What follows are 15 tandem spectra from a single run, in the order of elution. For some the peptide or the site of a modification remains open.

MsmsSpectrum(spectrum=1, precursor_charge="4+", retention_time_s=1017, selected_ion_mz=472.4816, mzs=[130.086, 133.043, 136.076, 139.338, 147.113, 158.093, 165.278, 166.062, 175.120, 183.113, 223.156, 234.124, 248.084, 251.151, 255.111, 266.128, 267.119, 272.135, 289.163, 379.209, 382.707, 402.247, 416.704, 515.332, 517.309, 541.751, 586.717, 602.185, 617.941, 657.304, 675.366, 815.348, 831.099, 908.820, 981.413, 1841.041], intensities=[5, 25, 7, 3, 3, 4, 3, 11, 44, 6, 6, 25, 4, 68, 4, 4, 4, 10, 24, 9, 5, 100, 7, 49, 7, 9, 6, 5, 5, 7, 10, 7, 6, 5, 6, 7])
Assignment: LHQGMKGGGTDEC(+57.02)ILNR via the M+1 peak, 0.99
PTMs: carbamidomethylation on C13
Source protein: Annexin (LOC106570892, A0A1S3M7G8)
Labelled peaks: Imm-C(cam) (133.043), y1-NH3+ (158.093), y1+ (175.120), a2+ (223.156), b2+ (251.151), int. HQ (266.128), y2-NH3+ (272.135), y2+ (289.163), b3+ (379.209), y3+ (402.247), y4+ (515.332), y5+ (675.366)

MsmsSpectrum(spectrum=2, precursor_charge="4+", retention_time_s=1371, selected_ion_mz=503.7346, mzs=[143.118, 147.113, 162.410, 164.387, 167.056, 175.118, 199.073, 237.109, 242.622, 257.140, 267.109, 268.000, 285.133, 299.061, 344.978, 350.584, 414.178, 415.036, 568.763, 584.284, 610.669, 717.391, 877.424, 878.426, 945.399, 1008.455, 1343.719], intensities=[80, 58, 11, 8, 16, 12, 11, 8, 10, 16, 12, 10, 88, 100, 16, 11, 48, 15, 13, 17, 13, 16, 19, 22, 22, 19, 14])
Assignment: AVFHEYQQMC(+57.02)GRDLEK via the M+1 peak, 0.90
PTMs: carbamidomethylation on C10
Labelled peaks: a2+ (143.118), y1+ (147.113), int. FHE (414.178), y9++ (568.763), b5+ (584.284), y6+ (717.391), y7+ (877.424), y7+ isotope (878.426), y8+ (1008.455)

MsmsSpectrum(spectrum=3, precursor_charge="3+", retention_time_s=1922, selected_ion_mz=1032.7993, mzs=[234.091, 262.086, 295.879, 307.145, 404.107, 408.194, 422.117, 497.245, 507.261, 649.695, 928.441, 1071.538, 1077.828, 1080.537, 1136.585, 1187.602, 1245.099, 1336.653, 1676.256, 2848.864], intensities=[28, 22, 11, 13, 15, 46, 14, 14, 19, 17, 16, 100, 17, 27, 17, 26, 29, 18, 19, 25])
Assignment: C(+57.02)TC(+57.02)NADTLSVQC(+57.02)EPVKC(+57.02)PPQEIVTC(+57.02)K via the M+2 peak, 0.60
Labelled peaks: a2+ (234.091), b2+ (262.086), y2+ (307.145), b3-H2O+ (404.107), y3+ (408.194), b3+ (422.117), y4+ (507.261), y9+ (1071.538)

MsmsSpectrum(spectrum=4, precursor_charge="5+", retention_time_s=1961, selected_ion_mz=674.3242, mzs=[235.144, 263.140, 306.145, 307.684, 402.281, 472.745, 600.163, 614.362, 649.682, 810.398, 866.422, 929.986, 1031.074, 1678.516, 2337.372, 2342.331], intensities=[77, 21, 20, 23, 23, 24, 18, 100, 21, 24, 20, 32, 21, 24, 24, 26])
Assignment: VYYFNHITNASQWERPVGSGDGSGEPDKVR via the M+2 peak, 0.50
Labelled peaks: a2+ (235.144), b2+ (263.140), y5++ (307.684), y3+ (402.281), y9++ (472.745), y5+ (614.362), y23+++ (810.398)

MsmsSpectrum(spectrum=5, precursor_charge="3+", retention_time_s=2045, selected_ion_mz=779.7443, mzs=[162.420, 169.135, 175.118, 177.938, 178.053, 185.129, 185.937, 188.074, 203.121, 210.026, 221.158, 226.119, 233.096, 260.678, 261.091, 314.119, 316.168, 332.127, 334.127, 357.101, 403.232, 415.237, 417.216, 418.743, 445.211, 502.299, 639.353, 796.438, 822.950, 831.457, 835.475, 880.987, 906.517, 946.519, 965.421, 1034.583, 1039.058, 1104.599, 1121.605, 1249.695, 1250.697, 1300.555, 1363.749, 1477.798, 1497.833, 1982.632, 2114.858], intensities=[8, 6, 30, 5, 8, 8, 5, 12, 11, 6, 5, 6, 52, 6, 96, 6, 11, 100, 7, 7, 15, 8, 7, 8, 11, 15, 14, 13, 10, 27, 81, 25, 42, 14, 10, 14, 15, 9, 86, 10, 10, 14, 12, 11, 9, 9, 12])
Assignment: MEALMVALNNKSQAPVHVVER via the M+1 peak, 0.99
PTMs: none
Source protein: Guanylate-binding protein 1 (LOC106582502, A0A1S3P0S8)
Labelled peaks: y1+ (175.118), int. AL (185.129), a2+ (233.096), b2+ (261.091), b3-H2O+ (314.119), int. ALM (316.168), b3+ (332.127), y3+ (403.232), int. ALMV (415.237), a4+ (417.216), b4+ (445.211), y4+ (502.299), y5+ (639.353), y15-NH3++ (822.950), y15++ (831.457), y7+ (835.475), y16++ (880.987), y8+ (906.517), y17++ (946.519), y9+ (1034.583), y10-NH3+ (1104.599), y10+ (1121.605), y11+ (1249.695), y11+ isotope (1250.697), y12+ (1363.749), y13+ (1477.798)

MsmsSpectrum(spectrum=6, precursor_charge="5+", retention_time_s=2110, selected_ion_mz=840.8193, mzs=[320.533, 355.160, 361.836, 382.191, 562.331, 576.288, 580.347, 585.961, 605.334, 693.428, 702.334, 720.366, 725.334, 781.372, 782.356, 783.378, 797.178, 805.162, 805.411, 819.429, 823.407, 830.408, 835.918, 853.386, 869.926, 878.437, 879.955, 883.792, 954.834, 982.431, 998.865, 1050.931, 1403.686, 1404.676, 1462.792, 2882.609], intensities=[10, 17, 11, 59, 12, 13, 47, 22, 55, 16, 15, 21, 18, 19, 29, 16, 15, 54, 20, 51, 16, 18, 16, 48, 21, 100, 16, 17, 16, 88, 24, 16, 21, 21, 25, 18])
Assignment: LHMVEDGAEPQELTEALGPKPSIPPGTPDDEKVDTSNRK via the M+2 peak, 0.90
PTMs: none
Source protein: Macrophage-capping protein (LOC106598932, A0A1S3QZ97)
Labelled peaks: int. EPQ (355.160), b3+ (382.191), y16+++ (585.961), y5+ (605.334), y12++ (702.334), y6+ (720.366), b6+ (725.334), y14++ (781.372), b7+ (782.356), y7+ (819.429), b8+ (853.386), y16-NH3++ (869.926), y16++ (878.437), y27+++ (954.834), b9+ (982.431), y12+ (1403.686)

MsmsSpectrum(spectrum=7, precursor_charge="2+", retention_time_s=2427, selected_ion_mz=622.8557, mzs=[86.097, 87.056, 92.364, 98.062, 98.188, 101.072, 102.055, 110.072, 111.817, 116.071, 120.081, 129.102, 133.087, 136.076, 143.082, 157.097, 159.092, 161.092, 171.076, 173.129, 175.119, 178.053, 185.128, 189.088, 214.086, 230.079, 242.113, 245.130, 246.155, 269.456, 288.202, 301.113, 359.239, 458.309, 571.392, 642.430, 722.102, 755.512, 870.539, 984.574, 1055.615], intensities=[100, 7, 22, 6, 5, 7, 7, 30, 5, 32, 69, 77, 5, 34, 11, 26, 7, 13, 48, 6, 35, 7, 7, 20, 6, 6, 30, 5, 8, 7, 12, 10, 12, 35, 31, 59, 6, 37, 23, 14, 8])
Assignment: STANDLALVIAR via the M+1 peak, 0.99
PTMs: none
Source protein: Envoplakin (LOC106588289, A0A1S3PY28)
Labelled peaks: Imm-L/I (86.097), Imm-N (87.056), a2+ (161.092), b2-H2O+ (171.076), y1+ (175.119), int. LA (185.128), b2+ (189.088), int. ND (230.079), b3-H2O+ (242.113), y2+ (246.155), int. AND (301.113), y3+ (359.239), y4+ (458.309), y5+ (571.392), y6+ (642.430), y7+ (755.512), y8+ (870.539), y9+ (984.574), y10+ (1055.615)

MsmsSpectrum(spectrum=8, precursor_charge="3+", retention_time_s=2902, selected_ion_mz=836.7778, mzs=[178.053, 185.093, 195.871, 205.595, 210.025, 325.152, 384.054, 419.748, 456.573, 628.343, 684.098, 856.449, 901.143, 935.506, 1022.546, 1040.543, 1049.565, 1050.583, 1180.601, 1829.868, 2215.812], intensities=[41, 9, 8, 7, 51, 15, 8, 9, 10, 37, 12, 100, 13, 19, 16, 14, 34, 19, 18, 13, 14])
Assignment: ATRAVEVEPSASFLNTNDVFVLK via the M+1 peak, 0.60
Labelled peaks: int. PS (185.093), b6+ (628.343), b8+ (856.449), y8+ (935.506), b10-H2O+ (1022.546), b10+ (1040.543), y9+ (1049.565), b12-H2O+ (1180.601)

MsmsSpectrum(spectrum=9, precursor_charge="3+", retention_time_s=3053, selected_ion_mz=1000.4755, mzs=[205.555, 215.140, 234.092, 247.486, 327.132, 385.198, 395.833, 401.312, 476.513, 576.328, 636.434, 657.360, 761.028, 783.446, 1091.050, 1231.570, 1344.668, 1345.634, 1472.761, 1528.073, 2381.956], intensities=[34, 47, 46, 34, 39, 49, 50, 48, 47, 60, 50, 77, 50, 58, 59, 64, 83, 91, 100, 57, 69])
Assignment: C(+57.02)TQDELAASAFMTVKLDDSMGGAPVQVR via the M+2 peak, 0.60
Labelled peaks: a2+ (234.092), y8+ (783.446), y12+ (1231.570), y13+ (1344.668), y14+ (1472.761)

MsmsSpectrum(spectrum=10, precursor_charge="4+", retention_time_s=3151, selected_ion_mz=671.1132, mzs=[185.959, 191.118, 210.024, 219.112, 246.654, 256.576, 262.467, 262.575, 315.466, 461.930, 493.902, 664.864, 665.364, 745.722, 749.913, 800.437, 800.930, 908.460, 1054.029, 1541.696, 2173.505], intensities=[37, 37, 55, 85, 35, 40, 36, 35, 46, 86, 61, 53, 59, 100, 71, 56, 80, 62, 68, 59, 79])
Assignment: FALLKGSFSETGIHEFLRDLSVGR via the M+2 peak, 0.90
PTMs: none
Source protein: Protein disulfide-isomerase A6 (PDIA6, B5X291)
Labelled peaks: a2+ (191.118), b2+ (219.112), y11++ (664.864), y11++ isotope (665.364), y20+++ (745.722), y13++ (749.913), y14++ (800.437), y16++ (908.460), y19++ (1054.029)

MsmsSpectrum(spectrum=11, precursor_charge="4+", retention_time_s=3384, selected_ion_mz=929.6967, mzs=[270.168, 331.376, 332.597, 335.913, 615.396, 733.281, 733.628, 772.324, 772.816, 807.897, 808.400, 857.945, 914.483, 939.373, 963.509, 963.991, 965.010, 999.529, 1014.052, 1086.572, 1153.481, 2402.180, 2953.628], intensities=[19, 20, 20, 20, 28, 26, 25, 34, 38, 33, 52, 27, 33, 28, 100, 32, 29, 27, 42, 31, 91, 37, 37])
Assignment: ALDHNGDSEVDFNEFVVLVAALTC(+57.02)AC(+57.02)HDRSPKK via the M+1 peak, 0.60
Labelled peaks: y5+ (615.396), b14++ (772.324), y14++ (807.897), y14++ isotope (808.400), b9+ (939.373), y17++ (963.509), y19++ (1086.572), b11+ (1153.481)

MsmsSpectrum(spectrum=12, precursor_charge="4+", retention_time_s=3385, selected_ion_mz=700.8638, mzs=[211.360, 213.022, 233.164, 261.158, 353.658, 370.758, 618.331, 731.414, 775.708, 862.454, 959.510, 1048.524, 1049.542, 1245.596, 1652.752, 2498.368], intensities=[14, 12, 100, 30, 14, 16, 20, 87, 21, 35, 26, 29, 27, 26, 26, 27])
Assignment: FLVEEPQHTIPDVFVWMLSNNKR via the M+1 peak, 0.60
Labelled peaks: a2+ (233.164), b2+ (261.158), y5+ (618.331), y6+ (731.414), y7+ (862.454), y8+ (1048.524)

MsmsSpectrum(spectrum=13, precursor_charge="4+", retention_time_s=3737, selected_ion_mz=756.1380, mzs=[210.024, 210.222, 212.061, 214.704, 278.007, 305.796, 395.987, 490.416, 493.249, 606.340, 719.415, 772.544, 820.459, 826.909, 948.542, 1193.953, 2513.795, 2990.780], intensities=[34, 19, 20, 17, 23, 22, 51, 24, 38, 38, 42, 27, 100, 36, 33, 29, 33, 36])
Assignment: IQENFKVFDFVLSDEEMKTILGFNR via the M+2 peak, 0.60
Labelled peaks: y4+ (493.249), y5+ (606.340), y6+ (719.415), y7+ (820.459), y14++ (826.909), y8+ (948.542)

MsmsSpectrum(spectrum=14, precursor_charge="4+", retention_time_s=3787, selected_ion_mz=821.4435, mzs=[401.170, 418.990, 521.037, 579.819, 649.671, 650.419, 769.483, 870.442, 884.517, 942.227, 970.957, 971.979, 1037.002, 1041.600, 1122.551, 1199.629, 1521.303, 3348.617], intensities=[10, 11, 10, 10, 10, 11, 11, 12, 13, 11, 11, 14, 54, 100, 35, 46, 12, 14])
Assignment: ISMSPRVIWEITVDDVATNLPLSLGDGKVR via the M+1 peak, 0.40; else ISMSPRVIWEIMVDDVAANLPLSLGDGKVR via the M+1 peak, 0.15
The evidence is split between these peptides.
Labelled peaks (top candidate): int. DDVA (401.170), b8+ (884.517), y10+ (1041.600), b10+ (1199.629)

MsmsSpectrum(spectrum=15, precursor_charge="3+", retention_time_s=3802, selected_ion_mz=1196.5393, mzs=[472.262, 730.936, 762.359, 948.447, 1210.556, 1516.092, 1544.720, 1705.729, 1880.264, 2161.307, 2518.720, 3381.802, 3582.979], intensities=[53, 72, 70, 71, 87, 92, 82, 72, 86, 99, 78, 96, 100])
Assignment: VVTLAWSPDN(+0.98)EHFASGGMDMMVYVWTVNDADK via the M+1 peak, 0.40; else VVTLAWSPDNEHFASGGMDMMVYVWTVNDADK via the M+2 peak, 0.20
Deamidation and a 13C precursor both add about 1 Da.
Labelled peaks (top candidate): y7+ (762.359), y8+ (948.447), y10+ (1210.556)

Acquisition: Sample source (organism): Salmo salar. The study tested how diets with graded levels of black soldier fly larvae meal or paste, replacing part of the protein of a fishmeal and plant protein control diet, affect gut health, immune response and the skin mucus proteome of pre-smolt Atlantic salmon. Seven diets (two controls, three larvae meal levels, two larvae paste levels) were fed to triplicate tanks for seven weeks, and skin mucus from three fish per diet was analysed by label-free proteomics. Sample details: material: skin mucus; time: 7 weeks of feeding. Protease: trypsin. Mass spectrometer: Q Exactive. Fragmentation method: HCD.